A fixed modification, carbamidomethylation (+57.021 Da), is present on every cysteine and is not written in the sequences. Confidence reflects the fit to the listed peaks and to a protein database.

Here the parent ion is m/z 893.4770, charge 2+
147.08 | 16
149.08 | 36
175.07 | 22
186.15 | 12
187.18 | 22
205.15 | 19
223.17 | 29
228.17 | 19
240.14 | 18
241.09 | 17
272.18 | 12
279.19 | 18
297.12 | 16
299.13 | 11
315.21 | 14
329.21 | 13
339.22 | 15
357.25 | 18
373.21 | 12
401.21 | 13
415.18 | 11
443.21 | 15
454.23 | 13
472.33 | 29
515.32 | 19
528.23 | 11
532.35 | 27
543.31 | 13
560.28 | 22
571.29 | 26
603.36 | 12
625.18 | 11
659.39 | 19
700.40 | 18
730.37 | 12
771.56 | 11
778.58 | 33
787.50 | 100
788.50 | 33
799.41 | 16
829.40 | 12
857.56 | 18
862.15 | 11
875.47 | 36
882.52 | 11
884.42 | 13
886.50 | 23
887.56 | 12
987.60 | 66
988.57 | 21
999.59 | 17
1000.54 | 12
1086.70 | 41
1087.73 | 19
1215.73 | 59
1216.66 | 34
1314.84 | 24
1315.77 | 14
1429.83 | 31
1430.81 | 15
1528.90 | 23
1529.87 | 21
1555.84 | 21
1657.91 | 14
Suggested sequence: KEVDVEVTVPSAPPYR
Posterior probability: 99%
Mods: none; Molecular formula: C80H128N20O26; Backbone bonds with an ion: 12 of 15; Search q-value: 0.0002; From protein: IQ calmodulin-binding protein (Tb11.1220, Q4FKC2); Residues: 404-419; Order taken from the database: P10-S11, P13-Y15
Explained peaks: y1 at 175.07; b2-H2O at 240.14; a3 at 329.21; b3-H2O at 339.22; b3 at 357.25; b4-H2O at 454.23; b4 at 472.33; y4-NH3 at 515.32; y4 at 532.35; a5 at 543.31; b5 at 571.29; y5 at 603.36; b6 at 700.40; a7 at 771.56; y7 at 787.50; y7 13C at 788.50; b7 at 799.41; b8-H2O at 882.52; prec-H2O²⁺ at 884.42; y8 at 886.50; y8 13C at 887.56; y9 at 987.60; y9 13C at 988.57; b9 at 999.59; b9 13C at 1000.54; y10 at 1086.70; y10 13C at 1087.73; y11 at 1215.73; y11 13C at 1216.66; y12 at 1314.84; y12 13C at 1315.77; y13 at 1429.83; y14 at 1528.90; y14 13C at 1529.87; y15 at 1657.91

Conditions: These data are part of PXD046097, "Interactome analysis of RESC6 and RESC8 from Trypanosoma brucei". The sample was sourced from Trypanosoma brucei. Biotin labelling (100 µM, 20 min), mitochondrial isolation, streptavidin bead pulldown, SDS-aided on-bead precipitation and trypsin digestion; nano-LC on a 65 cm CSH C18 column, Orbitrap Fusion Lumos, DDA with HCD and ion trap MS2. The sample: strain: procyclic form 29-13; material: mitochondrial extract; extract: streptavidin pulldown of biotinylated proteins; genotype: RESC8-TurboID, RESC14 RNAi. The sample was digested using trypsin. Instrument: Orbitrap Fusion Lumos; fragmentation: HCD. MS2 resolution: low (0.5 m/z tolerance).